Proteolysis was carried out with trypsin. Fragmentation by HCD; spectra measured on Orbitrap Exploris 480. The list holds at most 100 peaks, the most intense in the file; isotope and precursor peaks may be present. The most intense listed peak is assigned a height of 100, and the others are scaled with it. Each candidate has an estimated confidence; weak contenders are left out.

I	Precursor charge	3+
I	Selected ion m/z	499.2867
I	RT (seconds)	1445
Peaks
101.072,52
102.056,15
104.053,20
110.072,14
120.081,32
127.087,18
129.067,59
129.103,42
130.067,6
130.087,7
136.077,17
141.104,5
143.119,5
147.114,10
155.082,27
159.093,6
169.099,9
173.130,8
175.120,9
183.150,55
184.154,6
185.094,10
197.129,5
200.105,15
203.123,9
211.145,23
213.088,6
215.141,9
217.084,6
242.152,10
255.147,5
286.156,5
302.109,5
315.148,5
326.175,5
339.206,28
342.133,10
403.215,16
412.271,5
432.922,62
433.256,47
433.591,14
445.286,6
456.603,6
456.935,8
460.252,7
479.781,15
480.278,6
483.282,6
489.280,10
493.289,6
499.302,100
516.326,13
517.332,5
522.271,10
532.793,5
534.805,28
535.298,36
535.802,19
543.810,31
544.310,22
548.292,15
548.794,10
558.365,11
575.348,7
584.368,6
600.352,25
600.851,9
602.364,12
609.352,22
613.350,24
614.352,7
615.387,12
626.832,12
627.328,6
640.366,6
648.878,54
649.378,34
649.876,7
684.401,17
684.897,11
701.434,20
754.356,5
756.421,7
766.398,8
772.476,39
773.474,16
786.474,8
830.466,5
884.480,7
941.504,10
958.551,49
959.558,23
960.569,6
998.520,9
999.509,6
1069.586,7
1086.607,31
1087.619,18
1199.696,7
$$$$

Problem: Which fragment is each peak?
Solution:
y1 +K	147.114
y4 +RGE	489.280
y5 +I	602.364
y6 +V	701.434
y7 +A	772.476
y8 +W	958.551
y8++	479.781
y9 +Q	1086.607
y9++	543.810
y10 +I	1199.696
y10++	600.352
y11++ +P	648.878
y11+++	432.922
y12++ +A	684.401
y12+++	456.603
y13+++ +A	480.278
b2 +GA	129.067
b3 +A	200.105
y1-H2O	129.103
y1-NH3	130.087
y2-NH3++	130.067
y9-NH3	1069.586
y9-H2O++	534.805
y9-NH3++	535.298
y11-NH3++	640.366
a2	101.072
parent-H2O+++	493.289
int. AP-CO	141.104
int. AP	169.099
int. PI-CO	183.150
int. PI	211.145
int. IQ	242.152
int. QW	315.148
int. PIQ	339.206
E immonium	102.056
W immonium	159.093
int. PI-CO isotope	184.154
y11+++ isotope	433.256
y11+++ 2nd isotope	433.591
y12+++ isotope	456.935
y9-NH3++ isotope	535.802
y9++ isotope	544.310
y10++ isotope	600.851
y11++ isotope	649.378
y11++ 2nd isotope	649.876
y12++ isotope	684.897
y7 isotope	773.474
y8 isotope	959.558
y8 2nd isotope	960.569
y9 isotope	1087.619

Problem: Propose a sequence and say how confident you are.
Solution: GAAPIQWAVIRGEK (prob. 99%)
Likely co-fragmented peptide: VWDPGGGAFPSHLR (3+), giving y1 175.120, b2 286.156, y5 609.352, y6 756.421, y8 884.480, y9 941.504, y10 998.520